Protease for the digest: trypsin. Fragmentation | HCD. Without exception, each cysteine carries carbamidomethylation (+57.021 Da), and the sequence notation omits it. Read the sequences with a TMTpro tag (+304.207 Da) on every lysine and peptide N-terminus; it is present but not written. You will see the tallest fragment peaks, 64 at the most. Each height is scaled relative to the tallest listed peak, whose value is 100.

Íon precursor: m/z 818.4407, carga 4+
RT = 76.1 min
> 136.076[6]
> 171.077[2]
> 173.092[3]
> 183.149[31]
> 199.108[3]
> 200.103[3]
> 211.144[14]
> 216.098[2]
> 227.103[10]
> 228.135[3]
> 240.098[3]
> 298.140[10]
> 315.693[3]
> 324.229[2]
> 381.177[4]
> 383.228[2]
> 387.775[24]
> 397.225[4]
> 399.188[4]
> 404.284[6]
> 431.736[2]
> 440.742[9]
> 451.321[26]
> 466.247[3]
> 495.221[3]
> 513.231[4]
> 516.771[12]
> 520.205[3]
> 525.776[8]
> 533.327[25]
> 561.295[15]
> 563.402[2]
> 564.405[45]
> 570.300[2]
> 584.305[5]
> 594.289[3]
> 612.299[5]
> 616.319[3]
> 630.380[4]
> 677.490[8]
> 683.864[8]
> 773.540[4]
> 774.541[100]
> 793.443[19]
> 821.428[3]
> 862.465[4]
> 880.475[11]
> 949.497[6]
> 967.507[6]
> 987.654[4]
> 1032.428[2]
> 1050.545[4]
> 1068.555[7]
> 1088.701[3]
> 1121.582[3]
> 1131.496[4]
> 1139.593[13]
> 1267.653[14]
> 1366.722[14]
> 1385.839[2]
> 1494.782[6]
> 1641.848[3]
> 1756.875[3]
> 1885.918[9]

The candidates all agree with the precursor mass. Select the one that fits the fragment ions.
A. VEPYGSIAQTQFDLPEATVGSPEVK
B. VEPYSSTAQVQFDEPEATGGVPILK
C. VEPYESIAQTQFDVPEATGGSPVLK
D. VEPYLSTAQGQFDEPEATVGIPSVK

Answer B: VEPYSSTAQVQFDEPEATGGVPILK.

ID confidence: 0.99
Peak annotations: immonium Y at 136.076; int TA at 173.092; int PI-CO at 183.149; int EP-CO at 199.108; int AQ at 200.103; int PI at 211.144; int TGG at 216.098; int EP at 227.103; int QV at 228.135; int PEA at 298.140; int PIL at 324.229; y4 2+ at 387.775; int PEAT at 399.188; b1 at 404.284; y1 at 451.321; int PEATGG at 513.231; int QFDE at 520.205; b2 at 533.327; y2 at 564.405; b3 at 630.380; y3 at 677.490; y4 at 774.541; b4 at 793.443; b5-H2O at 862.465; b5 at 880.475; b6-H2O at 949.497; b6 at 967.507; y7 at 987.654; b7-H2O at 1050.545; b7 at 1068.555; y8 at 1088.701; b8-H2O at 1121.582; b8 at 1139.593; b9 at 1267.653; b10 at 1366.722; y11 at 1385.839; b11 at 1494.782; b12 at 1641.848; b13 at 1756.875; b14 at 1885.918